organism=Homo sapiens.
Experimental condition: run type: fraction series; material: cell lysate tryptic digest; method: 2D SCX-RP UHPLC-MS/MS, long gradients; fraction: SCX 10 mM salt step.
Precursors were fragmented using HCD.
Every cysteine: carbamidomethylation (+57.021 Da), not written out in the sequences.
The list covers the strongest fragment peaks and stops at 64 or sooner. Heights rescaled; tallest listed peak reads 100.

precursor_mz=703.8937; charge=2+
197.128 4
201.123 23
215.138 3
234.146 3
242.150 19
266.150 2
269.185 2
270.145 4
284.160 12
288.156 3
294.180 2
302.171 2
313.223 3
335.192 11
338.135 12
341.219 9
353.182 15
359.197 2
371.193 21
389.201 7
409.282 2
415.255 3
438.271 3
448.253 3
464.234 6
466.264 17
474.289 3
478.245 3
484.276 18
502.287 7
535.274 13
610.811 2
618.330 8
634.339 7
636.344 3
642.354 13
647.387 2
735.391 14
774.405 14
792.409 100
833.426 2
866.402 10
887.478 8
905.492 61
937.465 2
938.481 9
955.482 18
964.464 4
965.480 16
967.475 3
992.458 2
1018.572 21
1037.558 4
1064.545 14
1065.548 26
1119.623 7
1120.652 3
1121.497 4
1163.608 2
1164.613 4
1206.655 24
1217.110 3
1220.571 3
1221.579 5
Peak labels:
234.146  y2
335.192  y3
464.234  y4
535.274  y5
634.339  y6
735.391  y7
792.409  y8
905.492  y9
1018.572  y10
1119.623  y11
1206.655  y12
201.123  b2
288.156  b3
389.201  b4
502.287  b5
774.405  y8-18
887.478  y9-18
270.145  b3-18
371.193  b4-18
484.276  b5-18
474.289  a5
197.128  int. TL-18
215.138  int. TL
284.160  int. LST-18
302.171  int. LST
415.255  int. LSTL
Top hit: SLSTLIGTVAETSK
Confidence: 0.99
PTMs: none | Calculated monoisotopic mass: 1405.7664 Da | Precursor mass error: +4.6 ppm | Share of listed intensity explained: 61% | Protein: Germinal-center associated nuclear protein (MCM3AP, O60318) | Taxon: Homo sapiens | Measured neutral mass: 1405.773 Da | Order taken from the database: S1-L2, S13-K14